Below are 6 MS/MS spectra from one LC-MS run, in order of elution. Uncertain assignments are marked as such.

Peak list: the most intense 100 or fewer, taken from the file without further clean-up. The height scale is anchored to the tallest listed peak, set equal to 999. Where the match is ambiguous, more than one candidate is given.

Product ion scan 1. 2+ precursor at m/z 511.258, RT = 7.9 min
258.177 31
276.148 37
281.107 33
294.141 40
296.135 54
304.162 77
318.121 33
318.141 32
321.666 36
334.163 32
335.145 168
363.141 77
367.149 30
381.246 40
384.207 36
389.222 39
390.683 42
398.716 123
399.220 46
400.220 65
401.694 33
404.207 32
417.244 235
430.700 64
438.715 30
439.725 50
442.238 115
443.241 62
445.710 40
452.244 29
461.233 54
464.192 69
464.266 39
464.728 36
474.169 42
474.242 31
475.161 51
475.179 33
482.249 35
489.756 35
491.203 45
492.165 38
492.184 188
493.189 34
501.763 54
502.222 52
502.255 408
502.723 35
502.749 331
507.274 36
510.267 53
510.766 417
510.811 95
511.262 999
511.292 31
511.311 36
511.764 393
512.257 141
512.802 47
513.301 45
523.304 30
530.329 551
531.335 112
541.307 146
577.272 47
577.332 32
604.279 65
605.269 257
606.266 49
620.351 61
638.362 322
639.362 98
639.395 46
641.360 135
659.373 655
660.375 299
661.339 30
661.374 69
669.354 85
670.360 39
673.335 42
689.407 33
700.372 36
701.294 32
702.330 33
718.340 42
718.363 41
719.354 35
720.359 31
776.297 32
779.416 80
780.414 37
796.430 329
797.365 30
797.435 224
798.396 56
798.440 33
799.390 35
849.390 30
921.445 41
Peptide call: Q[Ammonia-loss]NHELLER, low; else QN[Ammonia-loss]HELLER, very low
Too few site-determining ions to place the modification firmly.
Peak identities (best match): 304.162 (y2), 335.145 (a3), 363.141 (b3), 398.716 (y6^2), 399.220 (y6^2 isotope), 400.220 (y3-17), 417.244 (y3), 464.192 (a4), 474.169 (b4-18), 475.161 (b4-17), 492.184 (b4), 493.189 (b4 isotope), 502.255 (prec-18^2), 502.749 (prec-17^2), 530.329 (y4), 531.335 (y4 isotope), 577.272 (a5), 605.269 (b5), 641.360 (y5-18), 659.373 (y5), 660.375 (y5 isotope), 661.374 (y5 2nd isotope), 718.363 (b6), 779.416 (y6-17), 780.414 (y6-17 isotope), 796.430 (y6), 797.435 (y6 isotope), 798.440 (y6 2nd isotope)

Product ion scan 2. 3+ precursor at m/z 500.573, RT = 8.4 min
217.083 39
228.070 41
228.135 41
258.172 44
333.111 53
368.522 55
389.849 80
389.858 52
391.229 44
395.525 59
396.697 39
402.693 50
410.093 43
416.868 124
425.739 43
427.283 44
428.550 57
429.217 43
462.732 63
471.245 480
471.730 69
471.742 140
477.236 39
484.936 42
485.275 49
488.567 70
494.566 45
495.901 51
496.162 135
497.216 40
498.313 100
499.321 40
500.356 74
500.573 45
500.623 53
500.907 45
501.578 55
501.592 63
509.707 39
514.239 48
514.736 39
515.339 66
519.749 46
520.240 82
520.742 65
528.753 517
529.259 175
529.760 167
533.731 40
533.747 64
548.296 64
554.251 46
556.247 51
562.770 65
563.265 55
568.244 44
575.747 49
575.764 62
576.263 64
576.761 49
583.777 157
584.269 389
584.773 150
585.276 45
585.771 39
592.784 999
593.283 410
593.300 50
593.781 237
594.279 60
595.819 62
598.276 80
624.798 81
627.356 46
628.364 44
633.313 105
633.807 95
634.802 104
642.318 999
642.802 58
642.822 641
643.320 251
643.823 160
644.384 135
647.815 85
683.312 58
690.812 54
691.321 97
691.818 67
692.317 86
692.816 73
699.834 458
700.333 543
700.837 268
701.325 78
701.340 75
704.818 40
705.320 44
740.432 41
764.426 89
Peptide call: unidentified

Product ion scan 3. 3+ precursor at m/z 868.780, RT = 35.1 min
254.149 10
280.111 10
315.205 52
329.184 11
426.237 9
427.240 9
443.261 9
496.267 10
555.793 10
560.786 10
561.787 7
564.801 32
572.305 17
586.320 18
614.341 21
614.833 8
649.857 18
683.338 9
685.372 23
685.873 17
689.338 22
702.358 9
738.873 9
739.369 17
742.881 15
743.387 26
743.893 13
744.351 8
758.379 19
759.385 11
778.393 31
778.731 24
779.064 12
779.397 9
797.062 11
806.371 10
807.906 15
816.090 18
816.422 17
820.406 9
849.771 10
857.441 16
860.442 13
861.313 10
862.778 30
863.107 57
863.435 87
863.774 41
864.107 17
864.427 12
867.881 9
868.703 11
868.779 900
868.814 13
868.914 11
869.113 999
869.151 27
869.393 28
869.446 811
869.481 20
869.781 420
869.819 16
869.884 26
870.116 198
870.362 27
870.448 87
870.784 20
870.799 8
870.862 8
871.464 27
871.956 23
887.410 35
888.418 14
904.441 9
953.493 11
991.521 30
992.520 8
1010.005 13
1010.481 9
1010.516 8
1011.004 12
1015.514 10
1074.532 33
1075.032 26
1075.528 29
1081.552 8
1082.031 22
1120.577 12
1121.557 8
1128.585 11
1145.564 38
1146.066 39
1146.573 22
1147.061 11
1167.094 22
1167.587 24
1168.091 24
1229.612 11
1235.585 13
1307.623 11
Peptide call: not identified

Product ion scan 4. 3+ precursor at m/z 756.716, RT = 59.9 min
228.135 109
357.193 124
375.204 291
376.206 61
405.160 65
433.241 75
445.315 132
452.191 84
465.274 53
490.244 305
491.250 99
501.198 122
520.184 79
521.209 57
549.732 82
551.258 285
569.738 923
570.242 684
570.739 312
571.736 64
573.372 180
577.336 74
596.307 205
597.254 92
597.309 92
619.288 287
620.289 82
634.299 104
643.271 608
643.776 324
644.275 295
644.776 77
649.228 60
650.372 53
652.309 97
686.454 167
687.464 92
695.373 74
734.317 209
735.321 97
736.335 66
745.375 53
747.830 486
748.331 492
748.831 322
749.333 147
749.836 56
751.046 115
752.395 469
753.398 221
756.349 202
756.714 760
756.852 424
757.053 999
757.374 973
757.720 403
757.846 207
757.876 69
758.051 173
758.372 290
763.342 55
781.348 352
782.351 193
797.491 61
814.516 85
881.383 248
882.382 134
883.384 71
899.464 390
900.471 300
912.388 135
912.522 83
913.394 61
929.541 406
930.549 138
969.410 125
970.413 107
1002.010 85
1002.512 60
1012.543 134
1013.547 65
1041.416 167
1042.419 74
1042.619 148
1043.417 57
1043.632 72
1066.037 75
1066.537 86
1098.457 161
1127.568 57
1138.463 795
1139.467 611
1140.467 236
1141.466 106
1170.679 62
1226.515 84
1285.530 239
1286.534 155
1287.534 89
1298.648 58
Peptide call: HQDAVTEMGEQIDQLQK[Carbamidomethyl]LK, medium; else HQDAVTEMGEQIDQLQKLK[Carbamidomethyl], very low
Too few site-determining ions to place the modification firmly.
Peak identities (best match): 445.315 (y3), 452.191 (b4), 465.274 (y7^2), 549.732 (b10^2), 551.258 (b5), 573.372 (y4), 577.336 (y9-17^2), 634.299 (b6-18), 650.372 (y10^2), 652.309 (b6), 686.454 (y5), 687.464 (y5 isotope), 751.046 (prec-17^3), 756.714 (prec^3), 757.053 (prec^3 isotope), 763.342 (b7-18), 781.348 (b7), 782.351 (b7 isotope), 797.491 (y6-17), 814.516 (y6), 912.388 (b8), 912.522 (y7-17), 913.394 (b8 isotope), 929.541 (y7), 930.549 (y7 isotope), 969.410 (b9), 970.413 (b9 isotope), 1002.010 (y17^2), 1002.512 (y17^2 isotope), 1042.619 (y8), 1066.037 (y18^2), 1066.537 (y18^2 isotope), 1098.457 (b10), 1170.679 (y9), 1226.515 (b11)

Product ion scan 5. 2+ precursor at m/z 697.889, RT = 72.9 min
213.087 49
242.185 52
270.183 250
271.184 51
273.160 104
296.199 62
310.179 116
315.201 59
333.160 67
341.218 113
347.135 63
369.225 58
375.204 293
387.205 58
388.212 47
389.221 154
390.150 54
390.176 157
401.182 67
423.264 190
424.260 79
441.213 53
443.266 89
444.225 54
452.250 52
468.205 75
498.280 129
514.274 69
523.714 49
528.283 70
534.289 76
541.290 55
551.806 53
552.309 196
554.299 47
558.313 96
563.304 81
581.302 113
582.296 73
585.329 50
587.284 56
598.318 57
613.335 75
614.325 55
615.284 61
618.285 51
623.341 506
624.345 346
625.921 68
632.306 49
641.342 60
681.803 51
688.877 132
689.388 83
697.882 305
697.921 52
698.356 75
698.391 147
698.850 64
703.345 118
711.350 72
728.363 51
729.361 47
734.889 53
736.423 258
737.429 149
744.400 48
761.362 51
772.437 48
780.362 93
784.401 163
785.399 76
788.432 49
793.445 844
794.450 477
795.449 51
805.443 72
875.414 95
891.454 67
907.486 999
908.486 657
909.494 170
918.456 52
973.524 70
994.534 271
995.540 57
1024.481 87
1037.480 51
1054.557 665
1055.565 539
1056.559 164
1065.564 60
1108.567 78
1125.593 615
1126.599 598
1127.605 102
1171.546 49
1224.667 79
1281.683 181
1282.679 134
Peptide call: IGVAFNGIGE[Methyl]LYK, medium
Peak identities: 242.185 (a3), 270.183 (b3), 271.184 (b3 isotope), 310.179 (y2), 341.218 (b4), 375.204 (int(GVAF)), 390.176 (int(AFNG)), 423.264 (y3), 554.299 (y10-18^2), 563.304 (y10^2), 623.341 (y5), 624.345 (y5 isotope), 641.342 (y12^2), 688.877 (prec-18^2), 736.423 (y6), 737.429 (y6 isotope), 772.437 (b8), 793.445 (y7), 794.450 (y7 isotope), 795.449 (y7 2nd isotope), 907.486 (y8), 908.486 (y8 isotope), 909.494 (y8 2nd isotope), 1054.557 (y9), 1055.565 (y9 isotope), 1108.567 (y10-17), 1125.593 (y10), 1126.599 (y10 isotope), 1127.605 (y10 2nd isotope), 1224.667 (y11), 1281.683 (y12), 1282.679 (y12 isotope)

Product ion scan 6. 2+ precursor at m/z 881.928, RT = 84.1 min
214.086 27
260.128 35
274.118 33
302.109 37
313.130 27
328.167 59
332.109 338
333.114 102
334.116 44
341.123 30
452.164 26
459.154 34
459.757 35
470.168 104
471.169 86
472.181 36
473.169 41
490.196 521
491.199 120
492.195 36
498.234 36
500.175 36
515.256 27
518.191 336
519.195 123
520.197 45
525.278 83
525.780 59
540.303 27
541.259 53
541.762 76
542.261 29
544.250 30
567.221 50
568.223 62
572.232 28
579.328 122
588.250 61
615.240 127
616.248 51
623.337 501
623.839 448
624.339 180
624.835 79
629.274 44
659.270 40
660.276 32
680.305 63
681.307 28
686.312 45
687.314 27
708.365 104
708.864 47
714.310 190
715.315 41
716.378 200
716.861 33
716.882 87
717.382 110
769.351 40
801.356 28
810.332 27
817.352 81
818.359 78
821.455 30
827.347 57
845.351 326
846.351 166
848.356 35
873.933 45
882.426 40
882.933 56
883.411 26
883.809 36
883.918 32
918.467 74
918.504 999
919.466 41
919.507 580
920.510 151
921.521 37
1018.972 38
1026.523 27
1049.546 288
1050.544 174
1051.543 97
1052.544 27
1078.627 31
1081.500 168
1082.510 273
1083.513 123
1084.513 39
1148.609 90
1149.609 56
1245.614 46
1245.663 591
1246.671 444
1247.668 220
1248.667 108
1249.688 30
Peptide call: SEDWPVMPVE[Methyl]TVGFR, low
Peak identities: 328.167 (int(PVM)), 332.109 (b3), 333.114 (b3 isotope), 334.116 (b3 2nd isotope), 459.757 (y8^2), 490.196 (a4), 491.199 (a4 isotope), 498.234 (int(DWPV)), 500.175 (b4-18), 518.191 (b4), 519.195 (b4 isotope), 520.197 (b4 2nd isotope), 525.278 (y9^2), 525.780 (y9^2 isotope), 540.303 (int(PVE[Methyl]TV)), 579.328 (y5), 615.240 (b5), 616.248 (b5 isotope), 623.337 (y11^2), 623.839 (y11^2 isotope), 624.339 (y11^2 2nd isotope), 624.835 (y11^2 3rd isotope), 686.312 (a6), 687.314 (a6 isotope), 714.310 (b6), 715.315 (b6 isotope), 716.378 (y12^2), 716.882 (y12^2 isotope), 717.382 (y12^2 2nd isotope), 817.352 (a7), 818.359 (a7 isotope), 821.455 (y7), 827.347 (b7-18), 845.351 (b7), 846.351 (b7 isotope), 918.504 (y8), 919.507 (y8 isotope), 920.510 (y8 2nd isotope), 921.521 (y8 3rd isotope), 1049.546 (y9), 1050.544 (y9 isotope), 1051.543 (y9 2nd isotope), 1052.544 (y9 3rd isotope), 1148.609 (y10), 1149.609 (y10 isotope), 1245.663 (y11), 1246.671 (y11 isotope), 1247.668 (y11 2nd isotope), 1248.667 (y11 3rd isotope)

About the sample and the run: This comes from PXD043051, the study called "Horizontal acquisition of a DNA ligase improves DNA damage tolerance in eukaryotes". Sample species: Adineta vaga. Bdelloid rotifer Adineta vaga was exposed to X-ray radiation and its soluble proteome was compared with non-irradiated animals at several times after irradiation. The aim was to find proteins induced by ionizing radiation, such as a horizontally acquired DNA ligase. The sample: material: whole animal soluble protein extract. The protein sample was treated with trypsin for digestion. Mass spectrometer: timsTOF Pro.